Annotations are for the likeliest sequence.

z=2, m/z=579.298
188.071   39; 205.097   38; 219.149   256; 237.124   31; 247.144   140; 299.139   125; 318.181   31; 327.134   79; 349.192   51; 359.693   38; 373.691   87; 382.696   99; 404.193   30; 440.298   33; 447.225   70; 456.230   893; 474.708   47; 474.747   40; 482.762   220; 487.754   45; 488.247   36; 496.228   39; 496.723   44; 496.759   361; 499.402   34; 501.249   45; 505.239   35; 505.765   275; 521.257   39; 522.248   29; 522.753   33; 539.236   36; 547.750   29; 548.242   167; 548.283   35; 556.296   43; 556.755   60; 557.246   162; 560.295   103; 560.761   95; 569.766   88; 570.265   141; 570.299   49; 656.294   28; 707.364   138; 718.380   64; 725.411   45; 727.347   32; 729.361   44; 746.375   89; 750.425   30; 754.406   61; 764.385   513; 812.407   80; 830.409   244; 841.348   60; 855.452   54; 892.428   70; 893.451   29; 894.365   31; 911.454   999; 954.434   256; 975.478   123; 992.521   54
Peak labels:
205.097 int(FG)
219.149 a2
247.144 b2
373.691 y6-H2O^2
382.696 y6^2
404.193 y3
447.225 y7-H2O^2
456.230 y7^2
487.754 b8-H2O^2
488.247 b8-NH3^2
496.759 b8^2
505.765 y8^2
560.295 y4
570.299 p-H2O^2
707.364 y5
746.375 y6-H2O
754.406 b6
764.385 y6
855.452 b7
893.451 y7-H2O
911.454 y7
975.478 b8-NH3
992.521 b8
Peptide: FVFGFRTHF
Confidence in the match: 0.99
Formula: C59H76N14O11 | Matched intensity: 61% | Bonds covered: 8 of 8 | Organism: Homo sapiens | Measured neutral mass: 1156.581 Da | Order not fixed by the main ion series: none

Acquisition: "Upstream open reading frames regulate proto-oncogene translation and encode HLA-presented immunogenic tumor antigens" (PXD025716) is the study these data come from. Biological source: Homo sapiens. Sample details: material: CD34-enriched hematopoietic progenitor cells from mobilized blood; clinical group: benign (no hematological malignancy); extract: HLA class I peptides (W6/32 immunoaffinity); method: nano-LC-MS/MS, Orbitrap Fusion Lumos, CID, positive. No digest: the peptides were measured without adding a protease. Fragmentation was carried out by CID.